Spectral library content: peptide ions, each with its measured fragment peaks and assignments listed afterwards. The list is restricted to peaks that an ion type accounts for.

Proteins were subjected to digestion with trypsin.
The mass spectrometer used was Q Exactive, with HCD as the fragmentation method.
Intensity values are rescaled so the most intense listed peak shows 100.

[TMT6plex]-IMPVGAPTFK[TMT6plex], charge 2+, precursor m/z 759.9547
104.053 Th / 2 <imm M>
120.081 Th / 3 <imm F>
169.133 Th / 4 <int(PV-CO)>
171.113 Th / 2 <int(PT-CO)>
181.097 Th / 3 <int(PT-H2O)>
197.128 Th / 2 <int(PV)>
199.108 Th / 4 <int(PT)>
230.170 Th / 100 <cleaved tag>
254.149 Th / 4 <int(PVG)>
315.259 Th / 31 <a1>
325.186 Th / 6 <int(PVGA)>
328.167 Th / 2 <int(MPV)>
343.254 Th / 56 <b1>
376.275 Th / 29 <y1>
446.299 Th / 8 <a2>
474.294 Th / 41 <b2>
523.344 Th / 9 <y2>
571.347 Th / 2 <b3>
624.394 Th / 2 <y3>
642.420 Th / 3 <a4>
670.414 Th / 6 <b4>
721.444 Th / 39 <y4>
727.436 Th / 8 <b5>
770.482 Th / 4 <a6>
792.482 Th / 5 <y5>
798.477 Th / 9 <b6>
849.502 Th / 14 <y6>
948.571 Th / 4 <y7>
1045.623 Th / 25 <y8>
1176.663 Th / 9 <y9>
Posterior probability: 99%

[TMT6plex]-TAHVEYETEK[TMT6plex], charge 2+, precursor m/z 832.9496
110.072 Th / 17 <imm H>
209.104 Th / 11 <int(AH)>
209.140 Th / 6 <int(HV-CO)>
230.171 Th / 100 <cleaved tag>
237.135 Th / 8 <int(HV)>
303.223 Th / 14 <a1>
308.172 Th / 5 <int(AHV)>
331.219 Th / 44 <b1>
374.261 Th / 15 <a2>
376.276 Th / 47 <y1>
384.244 Th / 6 <b2-H2O>
402.256 Th / 55 <b2>
437.217 Th / 2 <int(AHVE)>
505.319 Th / 16 <y2>
511.320 Th / 26 <a3>
521.307 Th / 1 <b3-H2O>
539.315 Th / 73 <b3>
606.368 Th / 27 <y3>
610.389 Th / 10 <a4>
632.324 Th / 4 <y8²⁺>
632.829 Th / 5 <y8²⁺ iso1>
638.384 Th / 32 <b4>
667.844 Th / 3 <y9²⁺>
717.402 Th / 3 <y4-H2O>
735.411 Th / 18 <y4>
739.435 Th / 6 <a5>
767.427 Th / 25 <b5>
823.946 Th / 16 <parent-H2O²⁺>
898.475 Th / 30 <y5>
902.489 Th / 3 <a6>
930.491 Th / 11 <b6>
1009.507 Th / 8 <y6-H2O>
1027.516 Th / 42 <y6>
1031.539 Th / 3 <a7>
1059.532 Th / 14 <b7>
1126.584 Th / 33 <y7>
1142.570 Th / 3 <b8-H2O>
1160.580 Th / 5 <b8>
1261.633 Th / 1 <a9>
1263.643 Th / 16 <y8>
1289.623 Th / 8 <b9>
1334.678 Th / 11 <y9>
Posterior probability: 99%